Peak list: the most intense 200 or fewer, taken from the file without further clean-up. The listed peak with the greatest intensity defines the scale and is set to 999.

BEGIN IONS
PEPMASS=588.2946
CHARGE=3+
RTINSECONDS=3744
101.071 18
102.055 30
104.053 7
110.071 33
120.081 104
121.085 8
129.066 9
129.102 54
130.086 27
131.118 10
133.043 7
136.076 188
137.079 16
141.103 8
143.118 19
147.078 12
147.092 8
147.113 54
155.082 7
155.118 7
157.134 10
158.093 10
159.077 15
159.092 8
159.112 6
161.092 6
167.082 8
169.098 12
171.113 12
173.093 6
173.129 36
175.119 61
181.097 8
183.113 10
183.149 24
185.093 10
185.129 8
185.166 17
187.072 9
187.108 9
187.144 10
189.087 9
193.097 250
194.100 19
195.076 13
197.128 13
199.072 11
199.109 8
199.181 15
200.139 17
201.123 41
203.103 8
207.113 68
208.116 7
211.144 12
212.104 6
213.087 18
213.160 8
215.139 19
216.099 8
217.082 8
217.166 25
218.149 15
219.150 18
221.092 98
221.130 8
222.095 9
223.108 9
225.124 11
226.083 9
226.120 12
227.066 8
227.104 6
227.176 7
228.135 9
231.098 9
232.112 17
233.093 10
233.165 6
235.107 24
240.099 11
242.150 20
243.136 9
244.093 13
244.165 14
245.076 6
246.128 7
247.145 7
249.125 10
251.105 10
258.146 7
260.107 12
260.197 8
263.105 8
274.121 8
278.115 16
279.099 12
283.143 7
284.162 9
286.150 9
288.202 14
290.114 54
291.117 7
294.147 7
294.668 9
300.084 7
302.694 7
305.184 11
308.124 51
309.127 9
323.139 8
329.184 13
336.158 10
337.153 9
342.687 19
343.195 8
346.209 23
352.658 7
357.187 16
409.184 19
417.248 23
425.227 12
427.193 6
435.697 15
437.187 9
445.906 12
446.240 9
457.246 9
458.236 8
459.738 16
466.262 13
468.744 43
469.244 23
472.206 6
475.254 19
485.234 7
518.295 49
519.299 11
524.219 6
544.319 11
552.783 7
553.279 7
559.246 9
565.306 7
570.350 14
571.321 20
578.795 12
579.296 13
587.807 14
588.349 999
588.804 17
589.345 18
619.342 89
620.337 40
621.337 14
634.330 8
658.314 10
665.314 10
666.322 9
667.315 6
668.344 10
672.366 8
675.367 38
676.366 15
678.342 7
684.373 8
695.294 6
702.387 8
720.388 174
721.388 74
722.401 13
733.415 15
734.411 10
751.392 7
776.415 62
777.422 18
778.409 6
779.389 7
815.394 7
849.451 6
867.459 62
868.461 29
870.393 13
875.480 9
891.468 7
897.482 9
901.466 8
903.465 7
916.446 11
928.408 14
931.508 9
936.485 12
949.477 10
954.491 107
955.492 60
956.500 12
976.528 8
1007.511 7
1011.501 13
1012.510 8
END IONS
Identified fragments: 147.11 y1 +K; 218.15 y2 +A; 346.21 y3 +Q; 475.25 y4 +E; 294.67 y5(2+) +I; 675.37 y6 +S; 776.42 y7 +T; 875.48 y8 +V; 976.53 y9 +T; 242.15 b2 +LQ; 472.21 b4 +DD; 658.31 b6 +SV; 129.10 y1-18; 130.09 y1-17; 200.14 y2-18; 201.12 y2-17; 457.25 y4-18; 225.12 b2-17; 870.39 b8-18; 329.18 a3; 101.07 Imm-Q; 102.06 Imm-E; 676.37 y6 M+1; 777.42 y7 M+1
Assignment: LQDDSVETVTSIEQAK (0.90)
Explained intensity: 11%; Backbone bonds with an ion: 12 of 15; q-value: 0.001; Residues the ladder does not order: L1-Q2, S5-V6

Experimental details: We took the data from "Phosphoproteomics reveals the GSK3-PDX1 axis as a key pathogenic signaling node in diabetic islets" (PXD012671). The study's record names Homo sapiens and Mus musculus. The sample: material: pancreatic islets. The enzyme used for digestion was trypsin. Instrument and fragmentation method: Q Exactive, HCD.